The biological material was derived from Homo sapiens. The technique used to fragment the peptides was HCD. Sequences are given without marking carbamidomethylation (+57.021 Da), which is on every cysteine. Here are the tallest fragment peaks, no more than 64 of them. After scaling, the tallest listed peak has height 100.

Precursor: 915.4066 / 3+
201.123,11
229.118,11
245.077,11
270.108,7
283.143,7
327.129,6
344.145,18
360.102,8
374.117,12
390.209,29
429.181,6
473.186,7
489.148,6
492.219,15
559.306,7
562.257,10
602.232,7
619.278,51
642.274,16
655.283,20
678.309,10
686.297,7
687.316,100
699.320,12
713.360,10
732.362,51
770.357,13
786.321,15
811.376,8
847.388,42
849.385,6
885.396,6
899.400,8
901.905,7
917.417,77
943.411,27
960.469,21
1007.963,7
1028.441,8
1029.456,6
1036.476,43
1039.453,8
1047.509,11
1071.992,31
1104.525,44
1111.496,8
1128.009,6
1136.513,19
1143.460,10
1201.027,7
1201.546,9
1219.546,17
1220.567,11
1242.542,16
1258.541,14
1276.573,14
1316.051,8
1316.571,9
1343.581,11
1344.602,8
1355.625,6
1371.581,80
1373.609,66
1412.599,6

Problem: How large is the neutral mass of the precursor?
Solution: 2743.198 Da, found by subtracting 1.00728 from the m/z and multiplying the difference by 3.

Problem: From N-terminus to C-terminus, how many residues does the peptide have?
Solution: It contains 28 residues.

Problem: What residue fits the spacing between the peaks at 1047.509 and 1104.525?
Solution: The observed gap, 57.016, agrees with the residue mass of glycine (G), 57.021.

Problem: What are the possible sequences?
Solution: LDDEEAGGRPAMEPGN[Deamidated]GSLDLGGDSAGR
Estimated probability: 99%

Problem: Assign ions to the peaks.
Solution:
* 390.209 = y4
* 562.257 = y6 +GD
* 619.278 = y7 +G
* 732.362 = y8 +L
* 847.388 = y9 +D
* 960.469 = y10 +L
* 1047.509 = y11 +S
* 1104.525 = y12 +G
* 1219.546 = y13 +N[Deamidated]
* 1276.573 = y14 +G
* 687.316 = y15++ +P
* 1007.963 = y21++
* 1036.476 = y22++ +G
* 1071.992 = y23++ +A
* 1136.513 = y24++ +E
* 1201.027 = y25++ +E
* 1258.541 = y26++ +D
* 1316.051 = y27++ +D
* 229.118 = b2 +LD
* 344.145 = b3 +D
* 473.186 = b4 +E
* 602.232 = b5 +E
* 943.411 = b9
* 1111.496 = b11 +PA
* 1242.542 = b12 +M
* 1371.581 = b13 +E
* 686.297 = b13++
* 1201.546 = y13-H2O
* 1355.625 = y15-H2O
* 678.309 = y15-H2O++
* 1128.009 = y24-NH3++
* 201.123 = a2
* 1343.581 = a13
* 245.077 = internal DE
* 270.108 = internal PGN[Deamidated]
* 327.129 = internal PGN[Deamidated]G
* 360.102 = internal DDE
* 374.117 = internal DEE
* 429.181 = internal PAME
* 489.148 = internal DDEE

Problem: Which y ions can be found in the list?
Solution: y4, y6, y7, y8, y9, y10, y11, y12, y13, y14, y15, y21, y22, y23, y24, y25, y26 and y27.

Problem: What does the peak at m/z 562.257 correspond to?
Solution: The signal at m/z 562.257 corresponds to y6, namely the last 6 residues (GDSAGR), charge 1+.

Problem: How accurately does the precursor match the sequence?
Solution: Using the theoretical m/z of 915.4070, one obtains an error of -0.4 ppm.